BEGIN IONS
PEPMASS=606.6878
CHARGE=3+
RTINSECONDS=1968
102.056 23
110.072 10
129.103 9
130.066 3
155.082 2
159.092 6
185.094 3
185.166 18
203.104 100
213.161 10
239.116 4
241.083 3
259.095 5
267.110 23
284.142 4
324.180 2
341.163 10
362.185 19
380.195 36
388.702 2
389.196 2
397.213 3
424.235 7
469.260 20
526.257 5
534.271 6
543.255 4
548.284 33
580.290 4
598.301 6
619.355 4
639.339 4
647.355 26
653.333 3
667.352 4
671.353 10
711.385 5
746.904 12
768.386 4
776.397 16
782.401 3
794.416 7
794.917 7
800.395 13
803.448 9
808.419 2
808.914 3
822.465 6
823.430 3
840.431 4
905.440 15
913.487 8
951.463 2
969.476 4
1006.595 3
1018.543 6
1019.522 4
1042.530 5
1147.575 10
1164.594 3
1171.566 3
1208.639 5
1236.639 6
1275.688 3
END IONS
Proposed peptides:
#1 VIIGGDGSLAIAKELYAK, probability 60%
#2 none of these, probability 40%
Annotated peaks: 1006.595 = y9 | 746.904 = y15(2+) | 803.448 = y16(2+) | 213.161 = b2 | 129.103 = y1-H2O | 185.166 = a2 | 102.056 = immonium E

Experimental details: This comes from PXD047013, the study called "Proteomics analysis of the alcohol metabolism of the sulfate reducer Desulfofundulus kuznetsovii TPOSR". Material from Desulfofundulus sp. TPOSR was analysed. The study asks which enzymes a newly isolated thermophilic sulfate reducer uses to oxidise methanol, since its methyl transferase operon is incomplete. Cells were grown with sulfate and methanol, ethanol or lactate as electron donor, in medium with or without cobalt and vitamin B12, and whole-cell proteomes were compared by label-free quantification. The sample: strain: TPOSR (DSM 110707); genome: GCF_011393055.1; material: cells; treatment: methanol (20 mM) as electron donor; time: mid-exponential phase. The proteins had been digested by trypsin. Instrument used: Orbitrap Exploris 480. Fragmentation used: HCD.